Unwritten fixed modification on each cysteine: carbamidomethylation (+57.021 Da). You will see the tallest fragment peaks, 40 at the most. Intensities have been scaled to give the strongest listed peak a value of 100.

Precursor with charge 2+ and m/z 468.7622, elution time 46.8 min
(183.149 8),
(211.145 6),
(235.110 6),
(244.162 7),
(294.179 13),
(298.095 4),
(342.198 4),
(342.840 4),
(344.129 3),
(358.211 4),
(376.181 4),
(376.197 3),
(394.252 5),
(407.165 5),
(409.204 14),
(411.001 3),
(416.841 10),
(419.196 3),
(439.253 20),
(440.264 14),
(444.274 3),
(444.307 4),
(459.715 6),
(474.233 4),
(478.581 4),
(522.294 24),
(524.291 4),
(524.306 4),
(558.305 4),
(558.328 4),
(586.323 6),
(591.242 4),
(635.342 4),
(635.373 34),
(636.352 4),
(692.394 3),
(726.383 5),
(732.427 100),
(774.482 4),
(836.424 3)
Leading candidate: GFPLIDFK [confident, 99%]
Mods: none
Formula: C47H69N9O11
Theoretical neutral mass: 935.5117 Da
Precursor mass error: -1.9 ppm
Explained intensity: 63%
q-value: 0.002
Source protein: Elongation factor G (fusA, B8H414)
Residues: 557-564
Species: Caulobacter vibrioides
Neutral mass: 935.510 Da
Residues whose order the peaks leave open: G1-F2, F7-K8
Annotation: internal PL-CO 183.149 | internal PL 211.145 | y2 294.179 | internal LID 342.198 | internal FPL 358.211 | y3 409.204 | internal PLID 439.253 | y4 522.294 | internal PLIDF 586.323 | y5 635.373 | y6 732.427

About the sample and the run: The material is from Caulobacter vibrioides NA1000. Sample conditions: strain: NA1000; medium: PYE. The proteins underwent trypsin digestion. Mass spectrometer: timsTOF Pro.